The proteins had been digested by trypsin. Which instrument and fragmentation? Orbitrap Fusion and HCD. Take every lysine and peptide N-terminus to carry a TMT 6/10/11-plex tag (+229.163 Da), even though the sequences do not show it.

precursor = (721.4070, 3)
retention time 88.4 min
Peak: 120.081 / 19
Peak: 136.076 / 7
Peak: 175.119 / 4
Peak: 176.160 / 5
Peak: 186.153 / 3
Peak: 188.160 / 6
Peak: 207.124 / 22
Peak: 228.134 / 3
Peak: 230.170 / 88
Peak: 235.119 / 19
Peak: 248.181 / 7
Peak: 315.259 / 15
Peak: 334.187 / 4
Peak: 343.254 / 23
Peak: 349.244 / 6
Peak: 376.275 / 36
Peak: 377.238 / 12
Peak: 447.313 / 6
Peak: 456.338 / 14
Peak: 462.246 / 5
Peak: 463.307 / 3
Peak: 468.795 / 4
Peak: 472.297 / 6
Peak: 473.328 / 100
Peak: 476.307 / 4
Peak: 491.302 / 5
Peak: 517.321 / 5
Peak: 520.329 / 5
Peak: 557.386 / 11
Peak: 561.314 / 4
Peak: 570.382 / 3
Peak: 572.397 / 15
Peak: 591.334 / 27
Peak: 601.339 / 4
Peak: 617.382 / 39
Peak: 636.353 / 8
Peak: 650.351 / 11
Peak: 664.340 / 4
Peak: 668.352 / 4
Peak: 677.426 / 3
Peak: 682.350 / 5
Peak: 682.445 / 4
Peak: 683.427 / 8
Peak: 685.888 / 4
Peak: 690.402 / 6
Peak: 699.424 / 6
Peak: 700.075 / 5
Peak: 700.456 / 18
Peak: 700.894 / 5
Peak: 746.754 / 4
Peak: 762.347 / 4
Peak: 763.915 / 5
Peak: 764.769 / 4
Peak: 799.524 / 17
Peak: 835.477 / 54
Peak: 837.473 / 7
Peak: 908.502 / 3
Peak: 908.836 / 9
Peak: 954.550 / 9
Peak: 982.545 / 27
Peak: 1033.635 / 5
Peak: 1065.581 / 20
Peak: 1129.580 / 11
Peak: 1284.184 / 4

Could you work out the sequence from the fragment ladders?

Precursor m/z 721.4070 at 3+ works out to 2161.199 Da neutral mass.

y series from the C-terminal end, starting value H2O + H+ (19.018):
y1 376.275: +357.257 = K(+229.16)
y2 473.328: +97.053 = P
y3 572.397: +99.069 = V
y4 700.456: +128.059 = Q
y5 799.524: +99.068 = V
y7 1033.635: +234.111 = perhaps A + Y, or F + S, or H + P (order unknown)
From: last y ion; to: whole peptide (MH+); difference: 1128.57 = unidentified residues

Series: b; read from: N-terminus; start: a proton (1.007):
b1 343.254: +342.247 = L/I with the terminal +229.16
b2 456.338: +113.084 = L/I
b3 557.386: +101.048 = T
b5 835.477: +278.091 = perhaps D + Y, or F + M, or M + M(+15.99) (order unknown)
b6 982.545: +147.068 = F
b7 1129.580: +147.035 = M(+15.99)

That gives LLT{278.091}FM(+15.99){234.111}VQVPK; these steps do not settle the rest. Leu and Ile weigh the same, so both are written L.

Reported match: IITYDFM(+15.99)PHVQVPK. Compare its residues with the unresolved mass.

278.091: YD, 278.090 by calculation
234.111: PH, 234.112 by calculation
Total: 2161.201 Da calculated, 2161.199 Da from the precursor.

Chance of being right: 99%
Interpreted peaks: 120.08 Imm-F | 136.08 Imm-Y | 207.12 PH-CO internal | 228.13 VQ internal | 230.17 tag ion | 235.12 PH internal | 315.26 a1 | 334.19 PHV internal | 343.25 b1 | 376.28 y1 | 456.34 b2 | 462.25 PHVQ internal | 468.80 y6 2+ | 473.33 y2 | 517.32 y7 2+ | 557.39 b3 | 561.31 PHVQV internal | 572.40 y3 | 682.35 b9 2+ | 682.45 y4-H2O | 683.43 y4-NH3 | 700.08 parent-CH4SO 3+ | 700.46 y4 | 799.52 y5 | 835.48 b5 | 954.55 a6 | 982.55 b6 | 1033.64 y7 | 1065.58 b7-CH4SO | 1129.58 b7